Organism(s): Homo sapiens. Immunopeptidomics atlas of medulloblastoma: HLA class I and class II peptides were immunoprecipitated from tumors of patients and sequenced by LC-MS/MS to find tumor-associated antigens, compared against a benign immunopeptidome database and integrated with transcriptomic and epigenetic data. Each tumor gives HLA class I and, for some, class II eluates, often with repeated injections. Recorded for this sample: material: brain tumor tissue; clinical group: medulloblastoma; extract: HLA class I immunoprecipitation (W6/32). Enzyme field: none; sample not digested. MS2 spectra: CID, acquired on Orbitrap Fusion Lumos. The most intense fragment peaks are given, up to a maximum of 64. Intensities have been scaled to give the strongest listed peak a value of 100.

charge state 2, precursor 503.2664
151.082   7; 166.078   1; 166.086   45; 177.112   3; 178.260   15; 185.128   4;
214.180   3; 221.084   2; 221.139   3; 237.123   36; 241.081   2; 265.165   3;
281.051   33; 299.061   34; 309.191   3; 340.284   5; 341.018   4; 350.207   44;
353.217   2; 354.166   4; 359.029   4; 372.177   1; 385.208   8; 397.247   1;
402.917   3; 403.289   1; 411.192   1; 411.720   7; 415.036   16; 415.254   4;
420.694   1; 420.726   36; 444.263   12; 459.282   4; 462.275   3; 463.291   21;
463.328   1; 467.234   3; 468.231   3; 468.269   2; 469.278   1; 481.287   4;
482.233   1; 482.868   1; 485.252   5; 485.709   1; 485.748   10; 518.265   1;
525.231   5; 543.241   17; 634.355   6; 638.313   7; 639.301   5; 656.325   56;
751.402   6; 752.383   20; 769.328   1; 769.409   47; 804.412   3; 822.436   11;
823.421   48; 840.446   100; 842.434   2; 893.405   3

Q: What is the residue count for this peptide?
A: The peptide is 9 residues long.

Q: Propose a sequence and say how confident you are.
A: EEIGNILAF
Confidence: secure

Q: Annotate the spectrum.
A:
166.09  y1
237.12  y2
350.21  y3
463.29  y4
634.36  y6
372.18  b3
543.24  b5
656.33  b6
769.41  b7
840.45  b8
241.08  b2-18
354.17  b3-18
411.19  b4-18
525.23  b5-18
638.31  b6-18
639.30  b6-17
751.40  b7-18
752.38  b7-17
822.44  b8-18
823.42  b8-17
185.13  int. LA

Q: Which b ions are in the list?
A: b3, b5, b6, b7 and b8.

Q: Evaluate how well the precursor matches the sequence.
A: Theory gives m/z 503.2662; the error is then +0.4 ppm.

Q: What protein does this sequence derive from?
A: Vesicle-trafficking protein SEC22c (SEC22C, Q9BRL7), residues 219 to 227.